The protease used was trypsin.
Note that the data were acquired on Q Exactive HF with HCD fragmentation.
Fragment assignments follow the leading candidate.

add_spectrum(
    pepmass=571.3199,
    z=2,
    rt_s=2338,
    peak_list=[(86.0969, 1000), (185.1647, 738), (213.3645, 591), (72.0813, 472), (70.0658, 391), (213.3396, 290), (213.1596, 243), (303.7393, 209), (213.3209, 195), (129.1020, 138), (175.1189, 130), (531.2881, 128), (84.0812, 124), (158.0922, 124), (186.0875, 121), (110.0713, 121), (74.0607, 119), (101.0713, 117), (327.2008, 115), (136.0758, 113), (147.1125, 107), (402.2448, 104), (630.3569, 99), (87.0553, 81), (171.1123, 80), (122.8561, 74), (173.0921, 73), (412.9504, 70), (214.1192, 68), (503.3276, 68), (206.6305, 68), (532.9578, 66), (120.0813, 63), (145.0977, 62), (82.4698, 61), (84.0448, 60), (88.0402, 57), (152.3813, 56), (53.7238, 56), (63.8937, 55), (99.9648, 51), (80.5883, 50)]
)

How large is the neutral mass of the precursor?
With 1.00728 as the proton mass, (m/z − 1.00728) × 2 = 1140.625 Da.

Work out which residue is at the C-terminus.
Arginine, R.

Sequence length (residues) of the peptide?
Number of residues: 10.

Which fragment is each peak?
y1 at 175.1189, y3 at 402.2448, y4 at 531.2881, y5 at 630.3569, b2 at 213.1596, b3 at 327.2008, y1-NH3 at 158.0922, a2 at 185.1647, NA internal at 186.0875, VN internal at 214.1192, Imm-V at 72.0813, Imm-E-H2O at 84.0448, Imm-L/I at 86.0969, Imm-N at 87.0553, Imm-Q at 101.0713

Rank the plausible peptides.
1) LVNANVEVQR (confidence 99%)